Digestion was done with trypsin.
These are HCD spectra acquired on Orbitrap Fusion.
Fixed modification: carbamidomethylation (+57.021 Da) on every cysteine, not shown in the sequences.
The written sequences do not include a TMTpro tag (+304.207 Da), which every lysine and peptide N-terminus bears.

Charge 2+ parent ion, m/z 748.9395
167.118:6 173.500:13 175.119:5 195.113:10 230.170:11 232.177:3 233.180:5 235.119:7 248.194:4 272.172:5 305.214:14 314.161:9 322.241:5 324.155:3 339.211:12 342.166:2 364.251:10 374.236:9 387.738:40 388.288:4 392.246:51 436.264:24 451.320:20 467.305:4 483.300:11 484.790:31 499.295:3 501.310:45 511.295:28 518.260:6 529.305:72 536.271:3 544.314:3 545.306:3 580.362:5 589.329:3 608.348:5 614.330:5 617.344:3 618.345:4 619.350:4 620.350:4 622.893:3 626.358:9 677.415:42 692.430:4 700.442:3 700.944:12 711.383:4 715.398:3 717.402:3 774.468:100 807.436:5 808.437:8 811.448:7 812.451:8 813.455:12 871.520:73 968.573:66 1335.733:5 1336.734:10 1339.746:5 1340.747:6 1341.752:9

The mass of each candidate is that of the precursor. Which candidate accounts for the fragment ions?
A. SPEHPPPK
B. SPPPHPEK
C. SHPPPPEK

Best fit: C
b and y ions matched to peaks: 3 for A, 4 for B and 12 for C.

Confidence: firm, 99%
Ion assignments:
167.118	int(PP-CO)
195.113	int(PP)
235.119	int(HP)
305.214	cleaved tag
324.155	int(PPE)
364.251	a1
387.738	y4++
392.246	b1
436.264	y5++
451.320	y1
484.790	y6++
501.310	a2
511.295	b2-H2O
518.260	int(PPPPE)
529.305	b2
544.314	y7-H2O++
580.362	y2
608.348	b3-H2O
626.358	b3
677.415	y3
774.468	y4
871.520	y5
968.573	y6